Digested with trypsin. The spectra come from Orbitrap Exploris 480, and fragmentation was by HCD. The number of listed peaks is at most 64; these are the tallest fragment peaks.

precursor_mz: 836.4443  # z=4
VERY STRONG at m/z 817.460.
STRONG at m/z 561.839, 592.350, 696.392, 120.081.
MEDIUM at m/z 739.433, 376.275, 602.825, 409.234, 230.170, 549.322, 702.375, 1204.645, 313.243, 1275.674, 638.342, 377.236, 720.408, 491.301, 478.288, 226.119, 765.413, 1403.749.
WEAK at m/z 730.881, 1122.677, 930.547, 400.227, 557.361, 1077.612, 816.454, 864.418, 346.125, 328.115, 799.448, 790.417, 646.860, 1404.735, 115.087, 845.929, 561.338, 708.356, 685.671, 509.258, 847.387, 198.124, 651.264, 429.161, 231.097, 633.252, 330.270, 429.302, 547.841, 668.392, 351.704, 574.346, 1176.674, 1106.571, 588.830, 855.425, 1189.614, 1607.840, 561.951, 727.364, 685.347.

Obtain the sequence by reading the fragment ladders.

The neutral mass of the precursor (m/z 836.4443, 4+) is 3341.748 Da.

Start at 19.018 (water plus a proton) and follow the y series from the C-terminus:
y1 376.275: +357.257 = K(+229.16)
y2 491.301: +115.026 = D
y3 592.350: +101.049 = T
y4 720.408: +128.058 = Q
y5 817.460: +97.052 = P
y6 930.547: +113.087 = L/I
y7 1077.612: +147.065 = F
y8 1176.674: +99.062 = V
MH+ minus the last y ion: 2166.08 = a stretch of undetermined residues

b ladder as read from the N-terminus, with a proton (1.007) as the base:
b1 377.236: +376.229 = F with the terminal +229.16
b2 478.288: +101.052 = T
b3 549.322: +71.034 = A
b4 696.392: +147.070 = F
b5 847.387: +150.995 = C(+47.98)
b6 1204.645: +357.258 = K(+229.16)
b7 1275.674: +71.029 = A
b8 1403.749: +128.075 = Q
b10 1607.840: +204.091 = tentatively F + G, order unknown

From b 1607.840, y 1176.674 and the neutral mass: 559.25 = a stretch of undetermined residues

What the steps support is [TMT6plex]-FTAFC[Trioxidation]K[TMT6plex]AQ[204.091 Da][559.25 Da]VFLPQTDK[TMT6plex]; they leave the rest open. Leu and Ile weigh the same, so both are written L.

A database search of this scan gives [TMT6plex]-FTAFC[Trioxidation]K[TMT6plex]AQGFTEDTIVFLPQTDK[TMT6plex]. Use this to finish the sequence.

GF accounts for the 204.091 gap (calc. 204.090).
TEDTI accounts for the 559.25 gap (calc. 559.249).
Whole peptide: calculated 3341.746 Da, measured 3341.748.

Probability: 0.90
Ion assignments: 817.460 y5; 592.350 y3; 696.392 b4; 120.081 immonium F; 376.275 y1; 602.825 b6++; 409.234 y5++; 230.170 cleaved tag; 549.322 b3; 702.375 b8++; 1204.645 b6; 1275.674 b7; 638.342 b7++; 377.236 b1; 720.408 y4; 491.301 y2; 478.288 b2; 226.119 PQ internal; 1403.749 b8; 730.881 b9++; 930.547 y6; 400.227 y5-H2O++; 557.361 K[TMT6plex]AQ internal; 1077.612 y7; 346.125 TED internal; 328.115 TED-H2O internal; 799.448 y5-H2O; 845.929 b11-H2O++; 708.356 C[Trioxidation]K[TMT6plex]AQ internal; 509.258 C[Trioxidation]K[TMT6plex] internal; 847.387 b5; 198.124 PQ-CO internal; 231.097 TE internal; 429.302 K[TMT6plex]A internal; 668.392 a4; 351.704 y4-H2O++; 574.346 y3-H2O; 1176.674 y8; 1607.840 b10; 727.364 AFC[Trioxidation]K[TMT6plex] internal